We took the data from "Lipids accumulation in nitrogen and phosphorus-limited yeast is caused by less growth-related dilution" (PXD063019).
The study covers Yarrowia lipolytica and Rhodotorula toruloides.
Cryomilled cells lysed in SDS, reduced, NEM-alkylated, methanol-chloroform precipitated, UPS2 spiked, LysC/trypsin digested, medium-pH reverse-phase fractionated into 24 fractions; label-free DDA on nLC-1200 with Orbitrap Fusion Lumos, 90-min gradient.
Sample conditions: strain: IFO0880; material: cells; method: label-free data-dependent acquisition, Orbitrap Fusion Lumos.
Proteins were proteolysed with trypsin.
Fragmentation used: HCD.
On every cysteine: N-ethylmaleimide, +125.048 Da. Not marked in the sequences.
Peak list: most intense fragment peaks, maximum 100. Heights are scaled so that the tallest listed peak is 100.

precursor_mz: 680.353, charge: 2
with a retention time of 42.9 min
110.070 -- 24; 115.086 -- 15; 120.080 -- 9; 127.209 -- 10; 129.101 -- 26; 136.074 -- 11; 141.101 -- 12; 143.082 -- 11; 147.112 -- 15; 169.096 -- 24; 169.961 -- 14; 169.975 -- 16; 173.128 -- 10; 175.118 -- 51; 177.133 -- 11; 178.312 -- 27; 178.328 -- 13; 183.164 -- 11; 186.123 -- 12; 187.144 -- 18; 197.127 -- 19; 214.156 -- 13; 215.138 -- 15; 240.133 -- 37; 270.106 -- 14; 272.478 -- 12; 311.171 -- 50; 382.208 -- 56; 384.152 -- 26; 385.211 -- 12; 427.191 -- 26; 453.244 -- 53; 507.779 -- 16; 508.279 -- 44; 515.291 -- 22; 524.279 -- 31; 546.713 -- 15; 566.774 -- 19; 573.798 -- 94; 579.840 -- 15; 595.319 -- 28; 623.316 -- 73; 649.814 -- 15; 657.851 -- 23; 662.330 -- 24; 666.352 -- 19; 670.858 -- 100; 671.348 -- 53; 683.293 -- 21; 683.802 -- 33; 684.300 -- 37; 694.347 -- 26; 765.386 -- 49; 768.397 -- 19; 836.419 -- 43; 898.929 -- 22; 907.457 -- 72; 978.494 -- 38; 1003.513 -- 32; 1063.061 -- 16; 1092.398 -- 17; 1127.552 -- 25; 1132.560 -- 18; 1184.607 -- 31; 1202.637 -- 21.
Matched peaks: 110.07 imm. H, 115.09 a2, 141.10 internal AP-28, 143.08 b2, 169.10 internal AP, 186.12 a3, 197.13 internal PV, 240.13 internal AAP, 311.17 b4, 382.21 b5, 427.19 y4, 453.24 b6, 524.28 b7, 573.80 y13^2, 595.32 b8, 623.32 y6, 666.35 b9, 671.35 parent-18^2, 694.35 y7, 765.39 y8, 836.42 y9, 907.46 y10, 978.49 y11
Rank 1: AAAPAAAAAAPVHVGD
Conf.: 99%
Lower-ranked matches: none
PTMs: none | Elemental formula: C59H94N18O19 | Intensity explained: 49% | Cleavages seen: 10 of 15 | Source protein: BY PROTMAP: gi|647396479|emb|CDR38723.1| RHTO0S03e12574g1_1 [Rhodosporidium toruloides] (FGENESH: predicted gene_17.26, A0A0K3CRI7) | Protein positions: 46-61 | Organism: Rhodotorula toruloides | Observed mass: 1358.691 Da